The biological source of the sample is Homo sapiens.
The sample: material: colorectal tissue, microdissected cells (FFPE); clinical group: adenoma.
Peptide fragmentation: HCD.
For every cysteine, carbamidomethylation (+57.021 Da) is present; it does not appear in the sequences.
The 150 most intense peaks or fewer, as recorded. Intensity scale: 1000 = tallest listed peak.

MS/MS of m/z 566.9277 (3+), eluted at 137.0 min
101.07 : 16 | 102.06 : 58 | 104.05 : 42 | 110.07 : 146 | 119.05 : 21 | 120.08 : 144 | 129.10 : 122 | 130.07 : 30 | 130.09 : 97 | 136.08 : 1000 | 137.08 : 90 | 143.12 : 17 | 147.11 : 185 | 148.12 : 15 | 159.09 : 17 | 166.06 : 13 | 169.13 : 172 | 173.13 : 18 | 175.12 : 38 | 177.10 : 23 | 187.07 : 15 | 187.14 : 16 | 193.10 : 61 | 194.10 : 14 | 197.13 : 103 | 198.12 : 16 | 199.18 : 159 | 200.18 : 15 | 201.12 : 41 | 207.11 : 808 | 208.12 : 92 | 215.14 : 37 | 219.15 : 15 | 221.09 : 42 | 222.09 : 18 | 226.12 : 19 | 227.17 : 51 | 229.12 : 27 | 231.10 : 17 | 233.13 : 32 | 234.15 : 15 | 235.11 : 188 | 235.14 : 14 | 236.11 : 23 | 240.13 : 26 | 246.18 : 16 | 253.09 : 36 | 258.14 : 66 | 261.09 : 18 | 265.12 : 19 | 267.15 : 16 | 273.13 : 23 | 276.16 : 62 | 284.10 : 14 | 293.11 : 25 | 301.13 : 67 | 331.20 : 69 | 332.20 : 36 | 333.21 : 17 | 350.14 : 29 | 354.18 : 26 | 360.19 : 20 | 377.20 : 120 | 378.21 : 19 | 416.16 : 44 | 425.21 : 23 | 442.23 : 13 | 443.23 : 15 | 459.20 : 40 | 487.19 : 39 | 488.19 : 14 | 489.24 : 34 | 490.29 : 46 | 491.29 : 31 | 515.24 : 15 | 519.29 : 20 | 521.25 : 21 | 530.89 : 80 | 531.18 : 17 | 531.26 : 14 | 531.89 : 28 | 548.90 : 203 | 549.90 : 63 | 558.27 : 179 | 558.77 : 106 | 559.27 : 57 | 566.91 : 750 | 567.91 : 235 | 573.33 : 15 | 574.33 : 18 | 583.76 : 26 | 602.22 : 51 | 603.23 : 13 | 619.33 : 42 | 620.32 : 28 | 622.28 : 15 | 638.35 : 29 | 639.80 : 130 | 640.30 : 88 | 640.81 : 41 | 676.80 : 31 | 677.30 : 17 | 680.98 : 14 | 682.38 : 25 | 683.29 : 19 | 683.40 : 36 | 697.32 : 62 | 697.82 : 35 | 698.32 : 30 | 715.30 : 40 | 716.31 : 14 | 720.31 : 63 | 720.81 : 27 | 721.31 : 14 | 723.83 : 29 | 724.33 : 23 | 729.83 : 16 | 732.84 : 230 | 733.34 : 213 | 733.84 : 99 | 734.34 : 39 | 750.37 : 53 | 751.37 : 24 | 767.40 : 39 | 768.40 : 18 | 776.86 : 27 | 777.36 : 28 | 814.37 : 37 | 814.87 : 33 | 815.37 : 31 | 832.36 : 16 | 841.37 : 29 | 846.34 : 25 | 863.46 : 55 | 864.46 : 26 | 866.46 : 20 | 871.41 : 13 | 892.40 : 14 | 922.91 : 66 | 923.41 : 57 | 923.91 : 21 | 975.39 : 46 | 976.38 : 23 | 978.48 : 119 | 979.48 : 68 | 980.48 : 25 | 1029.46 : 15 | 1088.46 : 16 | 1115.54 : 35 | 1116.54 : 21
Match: AYADYHDLMEITEK (99%)
Chemical formula: C75H111N17O26S; Calculated monoisotopic mass: 1697.7607 Da; Precursor mass error: +0.3 ppm; Cleavages seen: 13 of 13; From protein: Lysine--tRNA ligase (KARS1, Q15046); Protein positions: 343-356; Protein's organism: Homo sapiens
Interpreted peaks: 136.08 is Imm-Y, 207.11 is a2, 732.84 is y12++, 733.34 is y12++ M+1, 235.11 is b2, 147.11 is y1, 558.27 is y9++, 110.07 is Imm-H, 639.80 is y10++, 129.10 is y1-H2O, 377.20 is y3, 978.48 is y8, 558.77 is y9++ M+1, 197.13 is int. IT-H2O, 733.84 is y12++ M+2, 130.09 is y1-NH3, 208.12 is a2 M+1, 137.08 is Imm-Y M+1, 640.30 is y10++ M+1, 979.48 is y8 M+1, 301.13 is int. YH, 258.14 is y2-H2O, 276.16 is y2, 697.32 is y11++, 102.06 is Imm-E, 559.27 is y9++ M+2, 863.46 is y7, 750.37 is y6, 490.29 is y4, 416.16 is int. DYH, 619.33 is y5, 104.05 is Imm-M, 640.81 is y10++ M+2, 201.12 is int. DL-CO, 734.34 is y12++ M+3, 487.19 is int. ADYH, 814.37 is y13++, 215.14 is int. IT, 253.09 is int. HD, 697.82 is y11++ M+1, 1115.54 is y9, 814.87 is y13++ M+1, 815.37 is y13++ M+2, 698.32 is y11++ M+2, 350.14 is int. YAD, 723.83 is y12-H2O++, 229.12 is int. DL, 864.46 is y7 M+1, 980.48 is y8 M+2, 751.37 is y6 M+1, 273.13 is int. YH-CO, 236.11 is b2 M+1, 724.33 is y12-H2O++ M+1, 1116.54 is y9 M+1, 378.21 is y3 M+1, 261.09 is int. ME, 231.10 is int. TE, 531.18 is int. DYHD, 187.14 is int. IT-CO, 148.12 is y1 M+1, 187.07 is int. AD, 488.19 is int. ADYH M+1